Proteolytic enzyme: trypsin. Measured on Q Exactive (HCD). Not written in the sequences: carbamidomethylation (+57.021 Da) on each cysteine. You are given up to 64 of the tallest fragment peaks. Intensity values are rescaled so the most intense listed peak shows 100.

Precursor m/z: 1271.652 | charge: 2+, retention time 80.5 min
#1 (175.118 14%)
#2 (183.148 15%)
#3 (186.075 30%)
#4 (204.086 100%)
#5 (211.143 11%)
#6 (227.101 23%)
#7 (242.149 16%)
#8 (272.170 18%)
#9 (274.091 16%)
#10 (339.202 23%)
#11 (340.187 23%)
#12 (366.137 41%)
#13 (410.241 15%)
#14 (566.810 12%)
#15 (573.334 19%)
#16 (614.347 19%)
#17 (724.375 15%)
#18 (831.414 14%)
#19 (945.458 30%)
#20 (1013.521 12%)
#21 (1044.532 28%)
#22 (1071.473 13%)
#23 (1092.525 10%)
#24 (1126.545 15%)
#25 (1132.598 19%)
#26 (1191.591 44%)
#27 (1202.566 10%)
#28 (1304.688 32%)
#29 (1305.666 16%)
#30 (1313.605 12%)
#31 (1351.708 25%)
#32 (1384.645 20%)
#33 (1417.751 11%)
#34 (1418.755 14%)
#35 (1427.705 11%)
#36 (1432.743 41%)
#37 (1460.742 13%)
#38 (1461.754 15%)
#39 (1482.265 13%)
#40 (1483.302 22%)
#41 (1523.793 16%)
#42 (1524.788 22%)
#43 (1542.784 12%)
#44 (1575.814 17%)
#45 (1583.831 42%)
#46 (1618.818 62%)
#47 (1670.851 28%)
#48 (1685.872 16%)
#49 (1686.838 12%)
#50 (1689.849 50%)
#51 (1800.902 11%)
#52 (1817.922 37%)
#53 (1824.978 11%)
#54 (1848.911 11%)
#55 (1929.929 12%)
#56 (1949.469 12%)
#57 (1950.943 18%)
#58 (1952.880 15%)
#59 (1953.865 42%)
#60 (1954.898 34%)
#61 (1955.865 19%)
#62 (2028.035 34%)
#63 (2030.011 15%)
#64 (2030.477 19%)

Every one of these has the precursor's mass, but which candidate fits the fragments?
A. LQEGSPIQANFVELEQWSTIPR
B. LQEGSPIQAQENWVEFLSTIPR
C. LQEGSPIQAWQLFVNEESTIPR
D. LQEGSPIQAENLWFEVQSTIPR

Which one? C, LQEGSPIQAWQLFVNEESTIPR. Matched b and y ions by option: 8 for A, 8 for B, 15 for C and 8 for D.

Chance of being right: 99%
Labelled peaks:
y1+ +R	175.118
y2+ +P	272.170
y5+ +STI	573.334
y7+ +EE	831.414
y8+ +N	945.458
y9+ +V	1044.532
y10+ +F	1191.591
y11+ +L	1304.688
y12+ +Q	1432.743
y13+ +W	1618.818
y14+ +A	1689.849
y15+ +Q	1817.922
y17+ +PI	2028.035
b2+ +LQ	242.149
b12+	1351.708
y15-NH3+	1800.902
internal-PIQ	339.202
internal-PIQA	410.241
internal-PIQAWQ	724.375